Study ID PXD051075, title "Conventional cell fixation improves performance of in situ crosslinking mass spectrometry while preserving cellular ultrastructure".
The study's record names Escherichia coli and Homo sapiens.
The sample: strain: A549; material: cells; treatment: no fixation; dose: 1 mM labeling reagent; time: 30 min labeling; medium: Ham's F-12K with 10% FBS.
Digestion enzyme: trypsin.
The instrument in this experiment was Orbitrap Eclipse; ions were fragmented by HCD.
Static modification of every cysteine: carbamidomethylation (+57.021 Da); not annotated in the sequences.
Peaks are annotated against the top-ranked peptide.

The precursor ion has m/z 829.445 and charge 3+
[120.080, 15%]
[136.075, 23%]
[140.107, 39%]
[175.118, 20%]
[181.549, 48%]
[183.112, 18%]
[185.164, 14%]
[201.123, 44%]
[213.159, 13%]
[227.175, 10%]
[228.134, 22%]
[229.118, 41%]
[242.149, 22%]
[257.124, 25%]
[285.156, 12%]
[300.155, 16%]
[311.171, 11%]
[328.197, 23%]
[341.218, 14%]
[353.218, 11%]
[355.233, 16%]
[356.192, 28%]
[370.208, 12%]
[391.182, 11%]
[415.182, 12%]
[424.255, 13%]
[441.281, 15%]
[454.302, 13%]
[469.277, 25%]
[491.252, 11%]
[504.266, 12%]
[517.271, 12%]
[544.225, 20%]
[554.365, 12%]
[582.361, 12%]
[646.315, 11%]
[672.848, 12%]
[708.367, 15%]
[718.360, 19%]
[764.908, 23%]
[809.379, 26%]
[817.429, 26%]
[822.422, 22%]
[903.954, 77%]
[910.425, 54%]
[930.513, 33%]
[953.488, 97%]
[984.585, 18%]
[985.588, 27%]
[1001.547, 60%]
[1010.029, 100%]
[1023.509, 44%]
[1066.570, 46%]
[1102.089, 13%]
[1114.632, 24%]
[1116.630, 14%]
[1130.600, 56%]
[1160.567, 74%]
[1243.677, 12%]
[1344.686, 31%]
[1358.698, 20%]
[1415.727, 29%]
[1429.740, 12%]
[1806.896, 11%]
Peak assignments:
391.182 → y3+ +EDK
504.266 → y4+ +I
718.360 → y6+ +DV
817.429 → y7+ +V
930.513 → y8+ +L
1001.547 → y9+ +A
1114.632 → y10+ +L
1358.698 → y12+ +DE
1429.740 → y13+ +A
Plausible peptides:
* AISILM[Oxidation]K[Propionyl]DLADELALVDVIEDK [low, 40%]